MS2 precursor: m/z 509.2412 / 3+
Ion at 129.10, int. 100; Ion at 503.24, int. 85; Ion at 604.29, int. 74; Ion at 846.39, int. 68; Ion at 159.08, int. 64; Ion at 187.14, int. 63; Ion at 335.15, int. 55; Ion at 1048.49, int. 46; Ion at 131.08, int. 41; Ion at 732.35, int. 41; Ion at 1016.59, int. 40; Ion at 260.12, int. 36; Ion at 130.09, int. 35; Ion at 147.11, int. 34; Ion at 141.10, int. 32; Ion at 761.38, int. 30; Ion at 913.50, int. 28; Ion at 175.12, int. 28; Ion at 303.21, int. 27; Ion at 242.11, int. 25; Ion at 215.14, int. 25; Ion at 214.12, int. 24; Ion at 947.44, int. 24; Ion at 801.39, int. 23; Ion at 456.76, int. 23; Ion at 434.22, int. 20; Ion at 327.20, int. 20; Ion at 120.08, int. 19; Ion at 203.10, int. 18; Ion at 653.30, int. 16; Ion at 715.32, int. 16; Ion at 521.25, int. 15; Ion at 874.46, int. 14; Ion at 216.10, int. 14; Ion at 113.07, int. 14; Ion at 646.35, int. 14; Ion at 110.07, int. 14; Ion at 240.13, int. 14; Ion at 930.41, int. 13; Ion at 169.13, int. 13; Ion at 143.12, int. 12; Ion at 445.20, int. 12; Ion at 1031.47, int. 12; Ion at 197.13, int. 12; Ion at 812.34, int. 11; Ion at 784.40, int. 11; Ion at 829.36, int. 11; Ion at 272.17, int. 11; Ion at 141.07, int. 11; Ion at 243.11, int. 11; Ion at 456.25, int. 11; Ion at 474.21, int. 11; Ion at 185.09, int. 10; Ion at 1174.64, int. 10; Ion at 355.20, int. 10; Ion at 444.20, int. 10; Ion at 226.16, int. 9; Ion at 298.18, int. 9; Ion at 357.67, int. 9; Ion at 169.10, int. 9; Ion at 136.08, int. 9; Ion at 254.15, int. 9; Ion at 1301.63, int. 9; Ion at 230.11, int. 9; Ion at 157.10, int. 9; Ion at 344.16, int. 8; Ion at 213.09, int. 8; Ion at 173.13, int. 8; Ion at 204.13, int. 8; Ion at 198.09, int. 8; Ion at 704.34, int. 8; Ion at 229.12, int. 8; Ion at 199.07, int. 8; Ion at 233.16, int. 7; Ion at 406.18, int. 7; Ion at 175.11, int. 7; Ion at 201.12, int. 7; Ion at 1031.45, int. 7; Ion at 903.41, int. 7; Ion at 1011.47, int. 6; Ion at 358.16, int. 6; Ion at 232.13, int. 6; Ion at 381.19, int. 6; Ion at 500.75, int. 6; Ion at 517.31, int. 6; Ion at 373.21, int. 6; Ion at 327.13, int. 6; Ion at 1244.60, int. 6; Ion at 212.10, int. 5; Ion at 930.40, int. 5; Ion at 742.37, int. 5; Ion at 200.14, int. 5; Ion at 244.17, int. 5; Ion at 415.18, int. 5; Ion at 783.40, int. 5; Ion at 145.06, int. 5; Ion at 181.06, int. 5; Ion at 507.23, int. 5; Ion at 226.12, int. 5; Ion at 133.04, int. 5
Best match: TGTLTTNQM[Carbamidomethyl]SVC[Carbamidomethyl]R
Probability: 70%
Neutral mass: 1524.702 Da
Peak annotations: 131.08 (a2) | 133.04 (imm(C(cam))) | 141.07 (b2-H2O) | 159.08 (b2) | 175.12 (y1) | 232.13 (a3) | 242.11 (b3-H2O) | 260.12 (b3) | 335.15 (y2) | 344.16 (internal TNQ) | 355.20 (b4-H2O) | 373.21 (b4) | 434.22 (y3) | 445.20 (internal TTNQ) | 456.25 (b5-H2O) | 503.24 (precursor-H2O+++) | 521.25 (y4)

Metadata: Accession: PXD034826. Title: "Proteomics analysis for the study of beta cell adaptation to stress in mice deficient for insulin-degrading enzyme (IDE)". Species: Mus musculus. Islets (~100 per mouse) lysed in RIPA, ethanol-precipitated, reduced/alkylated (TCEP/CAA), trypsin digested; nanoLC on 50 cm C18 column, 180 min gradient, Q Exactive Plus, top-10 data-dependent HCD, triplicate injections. Sample details: strain: NOD; material: pancreatic islets. The proteins were cleaved with trypsin. The software merged each recognised isotope cluster into one peak at charge 1.